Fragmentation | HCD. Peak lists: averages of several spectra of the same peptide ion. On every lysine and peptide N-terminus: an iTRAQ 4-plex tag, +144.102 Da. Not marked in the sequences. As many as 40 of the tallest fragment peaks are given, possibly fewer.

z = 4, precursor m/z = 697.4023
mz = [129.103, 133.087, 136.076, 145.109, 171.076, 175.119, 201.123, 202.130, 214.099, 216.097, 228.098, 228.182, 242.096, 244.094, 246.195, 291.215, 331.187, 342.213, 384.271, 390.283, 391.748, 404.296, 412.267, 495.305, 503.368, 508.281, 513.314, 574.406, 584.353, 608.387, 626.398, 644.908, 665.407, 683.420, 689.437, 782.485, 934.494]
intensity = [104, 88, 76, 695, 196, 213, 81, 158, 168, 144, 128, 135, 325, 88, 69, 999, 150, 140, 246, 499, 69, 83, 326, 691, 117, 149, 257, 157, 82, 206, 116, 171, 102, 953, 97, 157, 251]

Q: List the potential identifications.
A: {"GPITIGVTSGASTPDKVVEDALVK": "99%"}

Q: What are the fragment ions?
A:
whole tag 145.109
int VT 201.123
b1 202.130
int SGA 216.097
y1 291.215
a3 384.271
y2 390.283
b3 412.267
b4-H2O 495.305
y3 503.368
b4 513.314
y4 574.406
int PDKV 584.353
b5-H2O 608.387
b5 626.398
y9^2+ 644.908
b6-H2O 665.407
b6 683.420
y5 689.437
b7 782.485

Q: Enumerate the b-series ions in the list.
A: b1, b3, b4, b5, b6 and b7.